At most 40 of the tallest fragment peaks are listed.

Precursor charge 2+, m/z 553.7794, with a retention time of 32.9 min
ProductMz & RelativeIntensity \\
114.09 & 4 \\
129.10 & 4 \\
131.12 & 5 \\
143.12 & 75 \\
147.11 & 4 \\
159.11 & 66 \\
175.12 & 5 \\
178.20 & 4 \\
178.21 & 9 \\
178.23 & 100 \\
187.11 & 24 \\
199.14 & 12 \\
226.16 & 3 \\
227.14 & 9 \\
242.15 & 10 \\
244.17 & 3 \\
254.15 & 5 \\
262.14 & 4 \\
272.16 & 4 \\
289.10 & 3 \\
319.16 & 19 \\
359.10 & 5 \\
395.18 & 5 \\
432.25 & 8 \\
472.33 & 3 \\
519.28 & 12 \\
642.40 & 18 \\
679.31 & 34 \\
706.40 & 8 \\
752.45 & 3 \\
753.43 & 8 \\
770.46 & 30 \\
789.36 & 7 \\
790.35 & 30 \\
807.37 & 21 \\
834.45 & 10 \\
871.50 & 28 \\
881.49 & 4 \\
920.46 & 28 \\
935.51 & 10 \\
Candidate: SVIQC[+57.0215]SIGDK (near certain)
Bond coverage: 8 of 9; Observed mass: 1105.544 Da; Residues whose order the peaks leave open: S1-V2
Explained peaks: y1 (147.11), y2 (262.14), y3 (319.16), y4 (432.25), y5 (519.28), y6 (679.31), y7 (807.37), y8 (920.46), b2 (187.11), y1-H2O (129.10), y7-H2O (789.36), y7-NH3 (790.35), y7-H2O 2+ (395.18), a2 (159.11), internal IQ (242.15), internal QC[+57.0215] (289.10)

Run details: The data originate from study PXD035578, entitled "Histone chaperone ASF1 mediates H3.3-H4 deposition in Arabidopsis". The sample was prepared from Arabidopsis thaliana. Conditions of this sample: strain: Col-0; method: IP-MS, 140 min gradient, Orbitrap. The protein sample was treated with trypsin for digestion. These are HCD spectra.